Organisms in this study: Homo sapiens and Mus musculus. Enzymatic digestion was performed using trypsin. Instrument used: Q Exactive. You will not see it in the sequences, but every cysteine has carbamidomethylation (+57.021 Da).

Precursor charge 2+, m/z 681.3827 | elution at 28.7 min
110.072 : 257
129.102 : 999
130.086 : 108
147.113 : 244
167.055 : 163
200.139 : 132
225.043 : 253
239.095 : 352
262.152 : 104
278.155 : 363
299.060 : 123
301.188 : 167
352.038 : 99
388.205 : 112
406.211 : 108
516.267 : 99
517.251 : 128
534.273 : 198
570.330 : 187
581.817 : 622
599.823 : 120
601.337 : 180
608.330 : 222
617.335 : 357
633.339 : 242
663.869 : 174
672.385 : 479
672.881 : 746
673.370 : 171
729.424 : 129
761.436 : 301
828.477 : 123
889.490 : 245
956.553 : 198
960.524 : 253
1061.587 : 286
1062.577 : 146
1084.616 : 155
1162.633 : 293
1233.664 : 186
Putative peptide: KATTAQKVQQMK
Chance of being right: 99%
Modified residues: none
Mass error: +0.9 ppm
Explained intensity: 77%
Precursor neutral mass: 1360.751 Da
Explained peaks: 129.102 [y1-H2O]; 672.881 [parent-NH3++]; 581.817 [y10++]; 672.385 [parent-H2O++]; 278.155 [y2]; 617.335 [y11++]; 761.436 [y6]; 1162.633 [y10]; 1061.587 [y9]; 960.524 [y8]; 889.490 [y7]; 147.113 [y1]; 633.339 [y5]; 608.330 [b11++]; 534.273 [y4]; 956.553 [b9]; 1233.664 [y11]; 601.337 [b6]; 301.188 [b3]; 1084.616 [b10]; 200.139 [b2]; 729.424 [b7]; 517.251 [y4-NH3]; 599.823 [b11-NH3++]; 388.205 [y3-H2O]; 130.086 [y1-NH3]; 406.211 [y3]